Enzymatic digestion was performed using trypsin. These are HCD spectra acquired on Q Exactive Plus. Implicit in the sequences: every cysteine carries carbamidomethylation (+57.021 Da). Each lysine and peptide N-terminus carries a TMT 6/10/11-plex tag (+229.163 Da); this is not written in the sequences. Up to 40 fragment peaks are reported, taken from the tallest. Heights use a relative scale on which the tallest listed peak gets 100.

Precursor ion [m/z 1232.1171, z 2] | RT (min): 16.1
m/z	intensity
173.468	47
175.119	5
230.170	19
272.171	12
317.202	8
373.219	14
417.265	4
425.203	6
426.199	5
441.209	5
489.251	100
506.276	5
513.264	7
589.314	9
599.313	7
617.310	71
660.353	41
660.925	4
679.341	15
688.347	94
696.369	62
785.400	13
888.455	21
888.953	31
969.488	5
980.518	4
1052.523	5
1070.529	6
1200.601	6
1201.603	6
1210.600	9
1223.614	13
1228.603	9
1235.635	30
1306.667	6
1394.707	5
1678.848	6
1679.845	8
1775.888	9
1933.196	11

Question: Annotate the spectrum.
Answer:
  175.119 y1 +R
  272.171 y2 +P
  373.219 y3 +T
  599.313 y5 +PE
  696.369 y6 +P
  980.518 y9 +GQV
  1235.635 y12 +PAS
  1306.667 y13 +A
  1678.848 y17
  1775.888 y18 +P
  888.455 y18^2
  317.202 b1 +S
  489.251 b3 +GD
  617.310 b4 +Q
  688.347 b5 +A
  785.400 b6 +P
  969.488 b8 +PS
  1070.529 b9 +T
  1228.603 b11 +SA
  679.341 y6-17
  1052.523 b9-18
  1210.600 b11-18
  589.314 a4
  660.353 a5
  1200.601 a11
  1223.614 p-17^2
  425.203 int PPET
  441.209 int PASGQ
  230.170 tag ion
  888.953 y18^2 M+1
  1201.603 a11 M+1
  1679.845 y17 M+1

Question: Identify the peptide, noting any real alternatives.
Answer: SGDQAPPSTSAPASGQVPPETPR, confident, 99%

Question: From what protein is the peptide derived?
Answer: AMP deaminase (CTHT_0003200, G0RZJ7, Chaetomium thermophilum), residues 371 to 393.